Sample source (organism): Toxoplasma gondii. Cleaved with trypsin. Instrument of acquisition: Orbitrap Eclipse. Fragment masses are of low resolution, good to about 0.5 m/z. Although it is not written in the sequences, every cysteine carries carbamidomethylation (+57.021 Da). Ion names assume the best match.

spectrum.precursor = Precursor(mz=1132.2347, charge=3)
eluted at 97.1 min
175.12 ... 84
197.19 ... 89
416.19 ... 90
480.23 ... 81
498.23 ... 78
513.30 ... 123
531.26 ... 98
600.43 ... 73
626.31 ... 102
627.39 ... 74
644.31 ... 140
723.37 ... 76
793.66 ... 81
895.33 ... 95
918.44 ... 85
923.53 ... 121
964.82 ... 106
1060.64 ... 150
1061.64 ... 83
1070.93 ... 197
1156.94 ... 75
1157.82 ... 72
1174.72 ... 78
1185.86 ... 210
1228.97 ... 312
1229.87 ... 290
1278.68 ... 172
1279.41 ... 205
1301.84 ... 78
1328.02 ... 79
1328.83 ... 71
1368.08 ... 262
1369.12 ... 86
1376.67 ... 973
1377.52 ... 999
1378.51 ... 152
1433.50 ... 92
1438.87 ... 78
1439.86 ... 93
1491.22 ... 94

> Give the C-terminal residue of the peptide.
That is arginine (R).

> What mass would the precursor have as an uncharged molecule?
3393.682 Da [(m/z − 1.00728) × 3].

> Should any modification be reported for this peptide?
None.

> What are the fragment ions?
175.12 is y1 +R, 923.53 is y7, 1060.64 is y8 +H, 1301.84 is y10 +QL, 1438.87 is y11 +H, 793.66 is y12^2 +F, 964.82 is y16^2, 1070.93 is y18^2 +LV, 1156.94 is y20^2 +GD, 1228.97 is y22^2 +SG, 1376.67 is y25^2 +PVV, 416.19 is b4, 531.26 is b5 +D, 644.31 is b6 +L, 513.30 is b5-H2O, 626.31 is b6-H2O, 1061.64 is y8+i

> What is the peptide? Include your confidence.
1. GTEQDLPVVSGGDLVAAAEFHQLHSLCFLQR (99%)

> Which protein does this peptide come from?
Uncharacterized protein (TGME49_257300, S8GBP5), residues 172 to 202.

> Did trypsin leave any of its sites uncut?
Missed cleavages: none.

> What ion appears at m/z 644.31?
The ion b6 accounts for m/z 644.31: the first 6 residues (GTEQDL), charge 1+.